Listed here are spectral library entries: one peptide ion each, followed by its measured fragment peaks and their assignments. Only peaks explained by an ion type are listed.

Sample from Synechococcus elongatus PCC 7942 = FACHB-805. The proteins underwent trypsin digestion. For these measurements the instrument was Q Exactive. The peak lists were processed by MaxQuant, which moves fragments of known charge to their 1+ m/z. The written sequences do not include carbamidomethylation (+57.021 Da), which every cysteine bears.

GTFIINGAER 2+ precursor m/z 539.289
120.081; 100 imm(F)
131.081; 5 a2
141.066; 6 b2-H2O
159.076; 5 b2
175.119; 16 y1
288.134; 44 b3-H2O
306.145; 12 b3
432.220; 13 y4
529.235; 6 y5-NH3
546.264; 44 y5
659.347; 62 y6
772.430; 24 y7
Est. probability: 0.99

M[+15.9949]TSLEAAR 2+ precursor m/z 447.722
143.081; 4 internal AA
158.092; 10 y1-NH3
173.128; 9 internal SL-CO
175.119; 33 y1
185.092; 11 b2-CH4SO
201.123; 6 internal SL
221.095; 20 a2
229.130; 7 y2-NH3
231.080; 6 b2-H2O
243.134; 4 internal LE
246.156; 11 y2
249.090; 28 b2
300.166; 7 y3-NH3
317.193; 53 y3
318.112; 5 b3-H2O
428.223; 10 y4-H2O
429.211; 5 y4-NH3
559.319; 47 y5
628.337; 9 y6-H2O
646.351; 100 y6
729.388; 8 y7-H2O
747.398; 24 y7
Est. probability: 0.99

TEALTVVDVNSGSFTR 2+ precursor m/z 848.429
120.081; 14 imm(F)
175.119; 27 y1
201.087; 7 internal EA
203.102; 32 a2
231.098; 81 b2
302.135; 88 b3
654.329; 17 y6
768.361; 18 y7
867.429; 23 y8
982.469; 15 y9
1081.524; 100 y10
1281.649; 14 y12
Est. probability: 0.99

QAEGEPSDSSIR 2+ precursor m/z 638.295
158.093; 4 y1-NH3
169.061; 5 internal EG-H2O
172.108; 15 a2
175.119; 20 y1
182.092; 23 b2-H2O
183.076; 14 b2-NH3
187.071; 37 internal EG
200.103; 14 b2
284.124; 7 internal GEP
301.151; 86 a3
311.135; 5 b3-H2O
312.118; 11 b3-NH3
329.146; 7 b3
368.155; 4 b4-H2O
369.139; 10 b4-NH3
462.267; 23 y4
497.198; 9 b5-H2O
577.294; 4 y5
664.322; 7 y6
761.379; 100 y7
947.444; 20 y9
1076.485; 16 y10
Est. probability: 0.99

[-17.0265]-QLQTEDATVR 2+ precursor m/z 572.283
175.119; 83 y1
197.129; 72 a2
225.124; 39 b2
242.150; 23 internal LQ
274.187; 13 y2
353.183; 60 b3
375.236; 25 y3
436.219; 27 b4-H2O
446.272; 52 y4
561.300; 88 y5
690.344; 50 y6
791.388; 100 y7
Est. probability: 0.90